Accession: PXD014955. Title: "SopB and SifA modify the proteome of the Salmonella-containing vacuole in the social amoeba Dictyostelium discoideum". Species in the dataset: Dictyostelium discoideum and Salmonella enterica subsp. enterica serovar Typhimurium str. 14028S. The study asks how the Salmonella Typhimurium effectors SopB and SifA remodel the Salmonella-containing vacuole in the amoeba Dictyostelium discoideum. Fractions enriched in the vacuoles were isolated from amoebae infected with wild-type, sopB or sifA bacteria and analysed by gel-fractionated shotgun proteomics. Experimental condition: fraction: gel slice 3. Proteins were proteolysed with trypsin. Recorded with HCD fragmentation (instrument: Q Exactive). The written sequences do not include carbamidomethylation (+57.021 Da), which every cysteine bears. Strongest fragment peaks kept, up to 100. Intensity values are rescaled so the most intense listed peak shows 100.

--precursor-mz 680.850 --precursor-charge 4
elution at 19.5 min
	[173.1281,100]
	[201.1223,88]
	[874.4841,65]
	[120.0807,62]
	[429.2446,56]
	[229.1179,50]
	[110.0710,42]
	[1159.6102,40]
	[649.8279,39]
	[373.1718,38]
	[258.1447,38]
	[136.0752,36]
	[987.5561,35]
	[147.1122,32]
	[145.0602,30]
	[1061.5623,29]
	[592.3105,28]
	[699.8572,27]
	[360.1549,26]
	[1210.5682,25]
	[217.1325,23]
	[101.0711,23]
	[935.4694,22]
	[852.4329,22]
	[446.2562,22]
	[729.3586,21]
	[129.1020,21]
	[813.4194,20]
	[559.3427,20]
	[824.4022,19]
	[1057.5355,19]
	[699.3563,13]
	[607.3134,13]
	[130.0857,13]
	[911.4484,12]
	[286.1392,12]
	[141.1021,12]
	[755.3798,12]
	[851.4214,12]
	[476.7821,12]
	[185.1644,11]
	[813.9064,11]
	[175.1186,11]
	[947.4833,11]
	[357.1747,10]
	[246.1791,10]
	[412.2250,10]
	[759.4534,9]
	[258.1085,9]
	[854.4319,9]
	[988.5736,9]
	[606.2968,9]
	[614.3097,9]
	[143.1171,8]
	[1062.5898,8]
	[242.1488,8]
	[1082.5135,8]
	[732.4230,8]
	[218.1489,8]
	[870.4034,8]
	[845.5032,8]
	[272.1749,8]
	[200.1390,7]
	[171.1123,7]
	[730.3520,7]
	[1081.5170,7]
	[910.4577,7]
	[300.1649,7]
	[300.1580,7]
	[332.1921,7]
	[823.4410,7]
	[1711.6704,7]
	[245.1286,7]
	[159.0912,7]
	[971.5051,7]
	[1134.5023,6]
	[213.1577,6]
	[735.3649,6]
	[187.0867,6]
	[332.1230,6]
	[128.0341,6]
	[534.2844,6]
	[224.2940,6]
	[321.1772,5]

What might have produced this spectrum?
VEQLHPFPFDLVAEQLQHYPNAK (0.99)

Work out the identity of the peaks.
[(101.07, "imm. Q"), (110.07, "imm. H"), (120.08, "imm. F"), (129.10, "y(1)-H2O"), (130.09, "y(1)-NH3"), (136.08, "imm. Y"), (147.11, "y(1)"), (200.14, "y(2)-H2O"), (201.12, "a(2)"), (218.15, "y(2)"), (229.12, "b(2)"), (332.19, "y(3)"), (357.17, "b(3)"), (360.15, "int PFD"), (412.23, "y(4)-NH3"), (429.24, "y(4)"), (592.31, "y(5)"), (607.31, "b(5)"), (614.31, "y(10)^2"), (649.83, "y(11)^2"), (699.36, "y(12)^2"), (729.36, "y(6)"), (813.42, "y(14)^2"), (935.47, "y(16)^2"), (1057.54, "y(18)^2"), (1210.57, "b(10)")]

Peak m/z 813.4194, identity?
The ion y(14)^2 accounts for m/z 813.4194: the last 14 residues (DLVAEQLQHYPNAK), charge 2+.

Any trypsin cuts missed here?
Zero missed sites.

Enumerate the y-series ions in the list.
y1, y2, y3, y4, y5, y6, y10, y11, y12, y14, y16 and y18.

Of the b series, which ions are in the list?
b2, b3, b5 and b10.